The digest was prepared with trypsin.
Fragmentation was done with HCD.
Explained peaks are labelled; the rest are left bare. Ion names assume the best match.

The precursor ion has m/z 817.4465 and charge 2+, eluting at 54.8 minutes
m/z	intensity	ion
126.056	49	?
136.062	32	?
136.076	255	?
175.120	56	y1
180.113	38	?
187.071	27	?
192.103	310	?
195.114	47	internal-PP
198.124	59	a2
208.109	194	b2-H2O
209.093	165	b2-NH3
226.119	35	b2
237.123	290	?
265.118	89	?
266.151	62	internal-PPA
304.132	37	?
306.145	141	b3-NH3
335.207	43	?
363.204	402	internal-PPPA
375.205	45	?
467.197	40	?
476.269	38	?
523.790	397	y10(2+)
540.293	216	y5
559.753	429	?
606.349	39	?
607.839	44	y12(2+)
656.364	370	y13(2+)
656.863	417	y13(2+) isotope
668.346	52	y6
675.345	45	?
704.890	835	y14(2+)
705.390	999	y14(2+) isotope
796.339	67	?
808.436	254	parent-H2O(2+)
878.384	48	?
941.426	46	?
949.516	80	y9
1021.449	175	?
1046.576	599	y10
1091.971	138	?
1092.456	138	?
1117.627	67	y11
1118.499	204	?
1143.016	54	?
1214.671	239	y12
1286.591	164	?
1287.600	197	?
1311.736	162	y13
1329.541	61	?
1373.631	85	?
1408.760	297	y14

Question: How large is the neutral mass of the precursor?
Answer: Applying (m/z − 1.00728) × 2 yields 1632.878 Da.

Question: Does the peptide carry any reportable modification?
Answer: The answer is no.

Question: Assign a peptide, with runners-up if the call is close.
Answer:
  QPPPPAPPALQPPNGR, probability 0.99

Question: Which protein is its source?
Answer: Zinc finger and BTB domain-containing protein 10 (ZBTB10, Q96DT7), residues 46 to 61.

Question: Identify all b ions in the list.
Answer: b2.

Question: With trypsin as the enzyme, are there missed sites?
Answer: No, none.

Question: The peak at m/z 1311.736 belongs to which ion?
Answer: m/z 1311.736: y13, the last 13 residues (PPAPPALQPPNGR), charge 1+.